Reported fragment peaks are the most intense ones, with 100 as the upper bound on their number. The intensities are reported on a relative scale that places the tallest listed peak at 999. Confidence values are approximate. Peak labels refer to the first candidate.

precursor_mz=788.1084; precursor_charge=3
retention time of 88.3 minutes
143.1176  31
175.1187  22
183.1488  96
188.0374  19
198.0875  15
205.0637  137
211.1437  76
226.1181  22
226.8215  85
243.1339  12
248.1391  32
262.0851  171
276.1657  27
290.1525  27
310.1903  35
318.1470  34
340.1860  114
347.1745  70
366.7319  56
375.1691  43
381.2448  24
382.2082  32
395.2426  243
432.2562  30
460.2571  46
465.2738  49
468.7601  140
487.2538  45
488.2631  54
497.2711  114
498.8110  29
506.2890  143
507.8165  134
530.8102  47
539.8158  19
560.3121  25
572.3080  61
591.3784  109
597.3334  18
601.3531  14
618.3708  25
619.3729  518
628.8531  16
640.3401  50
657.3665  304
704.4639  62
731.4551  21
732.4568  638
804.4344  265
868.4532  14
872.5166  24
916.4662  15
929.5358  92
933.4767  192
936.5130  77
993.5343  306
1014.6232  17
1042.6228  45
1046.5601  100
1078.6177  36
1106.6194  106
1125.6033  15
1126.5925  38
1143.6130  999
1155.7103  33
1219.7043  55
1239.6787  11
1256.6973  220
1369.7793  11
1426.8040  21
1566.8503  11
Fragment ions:
175.1187,y1 +R
276.1657,y2 +T
432.2562,y4 +GV
560.3121,y5 +Q
657.3665,y6 +P
804.4344,y7 +F
933.4767,y8 +E
1046.5601,y9 +L
1143.6130,y10 +P
572.3080,y10(2+)
1256.6973,y11 +L
628.8531,y11(2+)
1369.7793,y12 +I
1426.8040,y13 +G
506.2890,b2 +(tmtpro)-SN
619.3729,b3 +L
732.4568,b4 +I
936.5130,b6 +GM(ox)
993.5343,b7 +G
1106.6194,b8 +I
1219.7043,b9 +L
640.3401,y6-17
1125.6033,y10-18
1126.5925,y10-17
1239.6787,y11-17
872.5166,b6-64
929.5358,b7-64
1042.6228,b8-64
1155.7103,b9-64
591.3784,a3
704.4639,a4
1078.6177,a8
183.1488,LP-28 internal
205.0637,GM(ox) internal
211.1437,LP internal
226.1181,PQ internal
243.1339,LE internal
262.0851,GM(ox)G internal
318.1470,IGM(ox) internal
340.1860,PLE internal
375.1691,IGM(ox)G internal
382.2082,PQGV internal
487.2538,PLEF internal
Rank 1: (tmtpro)-SNLIGM(ox)GILPLEFPQGVTR (0.99)
Mods: a TMTpro tag on the N-terminus and oxidation on M6
Calculated monoisotopic mass: 2361.3051 Da
Precursor mass error: -0.7 ppm
Matched intensity: 79%
Bond coverage: 15 of 18
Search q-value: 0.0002
Order taken from the database: S1-N2, G5-M6, G16-V17

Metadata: Peptides were produced with trypsin as the protease. Instrument for these spectra: Orbitrap Fusion Lumos.